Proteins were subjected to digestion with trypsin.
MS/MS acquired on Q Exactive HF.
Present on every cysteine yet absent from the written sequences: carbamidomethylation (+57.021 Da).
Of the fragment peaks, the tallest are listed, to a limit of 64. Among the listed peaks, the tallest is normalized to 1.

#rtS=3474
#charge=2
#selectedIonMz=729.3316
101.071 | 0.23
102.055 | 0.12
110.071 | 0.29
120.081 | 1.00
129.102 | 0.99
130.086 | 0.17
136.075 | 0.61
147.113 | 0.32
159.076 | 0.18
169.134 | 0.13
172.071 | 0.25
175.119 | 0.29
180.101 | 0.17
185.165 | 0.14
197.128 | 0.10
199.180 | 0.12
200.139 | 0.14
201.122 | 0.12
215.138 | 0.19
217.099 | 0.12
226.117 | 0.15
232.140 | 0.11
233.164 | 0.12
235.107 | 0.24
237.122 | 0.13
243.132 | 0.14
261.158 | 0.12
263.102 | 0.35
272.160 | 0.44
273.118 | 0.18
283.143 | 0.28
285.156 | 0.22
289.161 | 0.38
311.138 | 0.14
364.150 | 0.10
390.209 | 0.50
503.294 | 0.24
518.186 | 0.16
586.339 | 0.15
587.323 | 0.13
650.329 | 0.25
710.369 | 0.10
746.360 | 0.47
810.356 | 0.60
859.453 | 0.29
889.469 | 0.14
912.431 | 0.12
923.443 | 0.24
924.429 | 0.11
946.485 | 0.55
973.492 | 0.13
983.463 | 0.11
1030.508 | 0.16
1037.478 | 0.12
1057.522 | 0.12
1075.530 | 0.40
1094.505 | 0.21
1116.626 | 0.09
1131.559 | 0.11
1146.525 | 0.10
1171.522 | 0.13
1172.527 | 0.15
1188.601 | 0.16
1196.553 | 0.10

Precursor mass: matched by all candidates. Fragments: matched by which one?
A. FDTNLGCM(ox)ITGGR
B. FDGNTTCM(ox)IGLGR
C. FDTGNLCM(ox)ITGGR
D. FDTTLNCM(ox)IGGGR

The answer is C, FDTGNLCM(ox)ITGGR. Matching b and y ions: 10 for A, 4 for B, 12 for C and 6 for D.

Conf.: 0.99
Peak identities: {"175.119": "y1", "232.140": "y2", "289.161": "y3", "390.209": "y4", "503.294": "y5", "650.329": "y6", "810.356": "y7", "923.443": "y8", "1037.478": "y9", "1094.505": "y10", "263.102": "b2", "364.150": "b3", "746.360": "y7-CH4SO", "973.492": "y9-CH4SO", "1030.508": "y10-CH4SO", "1131.559": "y11-CH4SO", "518.186": "b5-NH3", "235.107": "a2", "272.160": "int ITG", "273.118": "int TGN", "285.156": "int GNL", "120.081": "F immonium"}